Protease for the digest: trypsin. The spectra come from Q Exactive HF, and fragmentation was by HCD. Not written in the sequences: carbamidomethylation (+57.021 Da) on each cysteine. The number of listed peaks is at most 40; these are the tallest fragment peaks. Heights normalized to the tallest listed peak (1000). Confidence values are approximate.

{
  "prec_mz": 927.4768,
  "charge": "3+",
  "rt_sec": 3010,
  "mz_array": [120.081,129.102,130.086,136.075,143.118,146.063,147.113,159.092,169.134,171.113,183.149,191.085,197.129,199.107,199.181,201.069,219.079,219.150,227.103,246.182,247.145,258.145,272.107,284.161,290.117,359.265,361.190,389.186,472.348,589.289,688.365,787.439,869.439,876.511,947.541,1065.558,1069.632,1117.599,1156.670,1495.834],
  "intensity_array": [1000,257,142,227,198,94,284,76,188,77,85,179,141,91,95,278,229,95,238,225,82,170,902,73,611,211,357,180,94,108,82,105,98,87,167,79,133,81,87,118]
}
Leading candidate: MSAVFSDGQEVNRDALIAMMAAILVK (0.90)
Modifications: none | Elemental formula: C120H202N32O37S3 | Precursor error: +0.5 ppm | Bonds covered: 9 of 25 | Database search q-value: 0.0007
Ions assigned: 120.08 = imm. F | 129.10 = y1-H2O | 130.09 = y1-NH3 | 143.12 = internal-AV-CO | 147.11 = y1 | 171.11 = internal-AV | 191.09 = a2 | 201.07 = b2-H2O | 219.08 = b2 | 219.15 = internal-VF-CO | 246.18 = y2 | 247.15 = internal-VF | 258.15 = internal-SAV | 272.11 = b3-H2O | 290.12 = b3 | 359.27 = y3 | 361.19 = a4 | 389.19 = b4 | 472.35 = y4 | 876.51 = y8 | 947.54 = y9